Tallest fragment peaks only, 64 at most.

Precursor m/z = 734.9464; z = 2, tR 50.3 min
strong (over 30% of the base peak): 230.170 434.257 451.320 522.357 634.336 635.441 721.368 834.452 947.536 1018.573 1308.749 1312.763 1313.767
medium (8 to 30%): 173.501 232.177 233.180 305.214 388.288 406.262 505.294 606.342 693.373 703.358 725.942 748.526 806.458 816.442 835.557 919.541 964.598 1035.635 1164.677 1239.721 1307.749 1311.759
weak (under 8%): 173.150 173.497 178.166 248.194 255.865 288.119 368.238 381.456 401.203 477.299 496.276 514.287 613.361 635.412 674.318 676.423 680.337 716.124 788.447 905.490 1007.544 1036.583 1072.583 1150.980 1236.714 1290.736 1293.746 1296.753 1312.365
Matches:
1. (+304.21)-EAESLIAK(+304.21) [very high, 99%]
Chemical formula: C53[13C]14H115N11[15N]4O20
Theoretical neutral mass: 1467.8794 Da
Error: -0.8 ppm
Cleavages seen: 7 of 7
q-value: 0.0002
Taxon: Rattus norvegicus
Ion assignments:
ion	m/z
y1 +K(+304.21)	451.320
y2 +A	522.357
y3 +I	635.441
y4 +L	748.526
y5 +S	835.557
y6 +E	964.598
y7 +A	1035.635
b1 +(+304.21)-E	434.257
b2 +A	505.294
b3 +E	634.336
b4 +S	721.368
b5 +L	834.452
b6 +I	947.536
b7 +A	1018.573
b4-H2O	703.358
b5-H2O	816.442
a1	406.262
a2	477.299
a3	606.342
a4	693.373
a5	806.458
a6	919.541
precursor-H2O++	725.942
internal-AES	288.119
internal-AESL	401.203
cleaved tag	305.214

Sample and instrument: Organism(s): Rattus norvegicus. Sample conditions: material: whole brain. Digest: trypsin. Instrument: Orbitrap Fusion (fragmentation by HCD).